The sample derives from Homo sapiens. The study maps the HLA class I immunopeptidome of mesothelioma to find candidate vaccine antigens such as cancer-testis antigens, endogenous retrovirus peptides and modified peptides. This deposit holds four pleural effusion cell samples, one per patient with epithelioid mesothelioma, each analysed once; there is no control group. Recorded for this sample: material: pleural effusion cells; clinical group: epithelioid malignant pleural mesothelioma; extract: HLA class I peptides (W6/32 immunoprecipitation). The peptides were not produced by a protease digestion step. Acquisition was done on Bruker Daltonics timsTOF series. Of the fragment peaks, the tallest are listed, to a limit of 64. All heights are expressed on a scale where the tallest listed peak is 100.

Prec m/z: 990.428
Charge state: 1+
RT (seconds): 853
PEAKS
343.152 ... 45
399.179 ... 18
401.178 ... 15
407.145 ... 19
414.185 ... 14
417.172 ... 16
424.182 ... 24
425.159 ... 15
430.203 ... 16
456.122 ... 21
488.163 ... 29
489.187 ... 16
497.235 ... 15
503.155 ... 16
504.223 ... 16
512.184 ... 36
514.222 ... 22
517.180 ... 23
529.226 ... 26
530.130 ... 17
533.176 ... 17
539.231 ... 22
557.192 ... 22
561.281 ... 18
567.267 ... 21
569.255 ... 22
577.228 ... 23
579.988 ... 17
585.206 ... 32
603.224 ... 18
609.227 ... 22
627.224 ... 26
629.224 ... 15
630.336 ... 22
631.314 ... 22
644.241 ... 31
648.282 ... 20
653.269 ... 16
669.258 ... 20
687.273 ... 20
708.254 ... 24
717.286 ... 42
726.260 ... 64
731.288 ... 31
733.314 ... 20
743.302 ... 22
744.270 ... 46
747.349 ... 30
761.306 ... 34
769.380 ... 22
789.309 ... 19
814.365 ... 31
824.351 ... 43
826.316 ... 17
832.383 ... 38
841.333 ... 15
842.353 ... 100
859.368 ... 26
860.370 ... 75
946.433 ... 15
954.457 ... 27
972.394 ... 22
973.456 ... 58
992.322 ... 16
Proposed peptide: NEVADDSQL
P(correct): 99%
Not ruled out: none close
PTMs: none
Chemical formula: C39H63N11O19
Monoisotopic mass: 989.4302 Da
Explained intensity: 20%
Bonds covered: 7 of 8
Measured neutral mass: 989.421 Da
Peak annotations: 577.228 is y5, 648.282 is y6, 747.349 is y7, 343.152 is b3, 414.185 is b4, 529.226 is b5, 644.241 is b6, 731.288 is b7, 859.368 is b8, 512.184 is b5-NH3, 627.224 is b6-NH3, 841.333 is b8-H2O, 972.394 is p-H2O